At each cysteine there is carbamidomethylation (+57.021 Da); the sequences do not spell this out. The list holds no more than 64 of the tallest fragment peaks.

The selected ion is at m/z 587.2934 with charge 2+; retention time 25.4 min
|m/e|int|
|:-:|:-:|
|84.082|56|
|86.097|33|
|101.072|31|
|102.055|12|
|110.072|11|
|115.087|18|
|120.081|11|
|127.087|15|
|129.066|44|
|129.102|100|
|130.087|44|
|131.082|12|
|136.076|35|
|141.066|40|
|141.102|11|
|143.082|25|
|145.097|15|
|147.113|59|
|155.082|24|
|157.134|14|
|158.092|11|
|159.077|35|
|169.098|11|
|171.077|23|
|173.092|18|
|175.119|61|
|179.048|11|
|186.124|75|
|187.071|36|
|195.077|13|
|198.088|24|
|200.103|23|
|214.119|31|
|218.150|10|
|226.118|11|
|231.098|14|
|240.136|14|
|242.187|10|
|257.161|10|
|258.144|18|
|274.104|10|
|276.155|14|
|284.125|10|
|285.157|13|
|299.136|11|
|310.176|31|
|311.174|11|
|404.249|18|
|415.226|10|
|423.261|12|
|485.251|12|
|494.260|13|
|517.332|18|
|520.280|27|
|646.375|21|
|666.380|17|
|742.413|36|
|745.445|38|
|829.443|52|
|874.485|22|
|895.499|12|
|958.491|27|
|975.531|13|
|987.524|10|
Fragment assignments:
immonium K-NH3 84.082
immonium L/I 86.097
y1-H2O 129.102
y1-NH3 130.087
immonium Y 136.076
y1 147.113
a2 159.077
b2 187.071
internal DGT 274.104
y2 310.176
y6^2+ 415.226
y3 423.261
y8-H2O^2+ 485.251
y8^2+ 494.260
internal YDKL 520.280
y5 666.380
y6 829.443
y8 987.524
Likeliest peptide: ADGTYDKLYK 0.99
Chemical formula: C53H80N12O18; Species: Streptomyces peucetius

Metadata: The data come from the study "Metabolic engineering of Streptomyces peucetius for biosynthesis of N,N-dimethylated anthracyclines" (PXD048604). The analysed material came from Streptomyces peucetius subsp. caesius. For digestion, trypsin was used. Recorded with HCD fragmentation (instrument: Q Exactive HF).